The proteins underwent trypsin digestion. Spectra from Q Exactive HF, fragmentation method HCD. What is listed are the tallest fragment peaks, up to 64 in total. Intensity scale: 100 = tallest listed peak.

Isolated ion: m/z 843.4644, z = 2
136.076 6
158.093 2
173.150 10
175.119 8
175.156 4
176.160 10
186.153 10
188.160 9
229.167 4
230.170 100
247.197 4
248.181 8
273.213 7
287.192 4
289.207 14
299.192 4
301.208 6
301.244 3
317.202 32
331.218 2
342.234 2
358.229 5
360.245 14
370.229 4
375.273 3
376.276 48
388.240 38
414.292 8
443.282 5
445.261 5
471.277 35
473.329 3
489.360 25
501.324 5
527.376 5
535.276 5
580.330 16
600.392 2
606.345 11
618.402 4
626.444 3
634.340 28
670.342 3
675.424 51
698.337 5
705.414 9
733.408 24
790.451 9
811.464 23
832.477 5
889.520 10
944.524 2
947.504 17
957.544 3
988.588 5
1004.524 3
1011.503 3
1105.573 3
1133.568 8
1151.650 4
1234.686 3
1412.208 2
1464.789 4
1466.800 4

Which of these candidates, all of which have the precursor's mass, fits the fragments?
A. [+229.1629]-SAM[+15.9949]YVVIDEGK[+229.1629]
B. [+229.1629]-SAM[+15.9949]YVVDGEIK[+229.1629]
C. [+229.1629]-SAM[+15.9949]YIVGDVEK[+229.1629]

Option: B; peptide: [+229.1629]-SAM[+15.9949]YVVDGEIK[+229.1629].

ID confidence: 99%
Labelled peaks: {"376.276": "y1", "489.360": "y2", "618.402": "y3", "675.424": "y4", "790.451": "y5", "889.520": "y6", "445.261": "y6 2+", "988.588": "y7", "1151.650": "y8", "317.202": "b1", "388.240": "b2", "535.276": "b3", "698.337": "b4", "1011.503": "b7", "600.392": "y3-H2O", "1234.686": "y9-CH4SO", "370.229": "b2-H2O", "471.277": "b3-CH4SO", "634.340": "b4-CH4SO", "733.408": "b5-CH4SO", "832.477": "b6-CH4SO", "947.504": "b7-CH4SO", "1004.524": "b8-CH4SO", "1133.568": "b9-CH4SO", "289.207": "a1", "360.245": "a2", "670.342": "a4", "811.464": "p-CH4SO 2+", "136.076": "imm Y", "230.170": "intact tag"}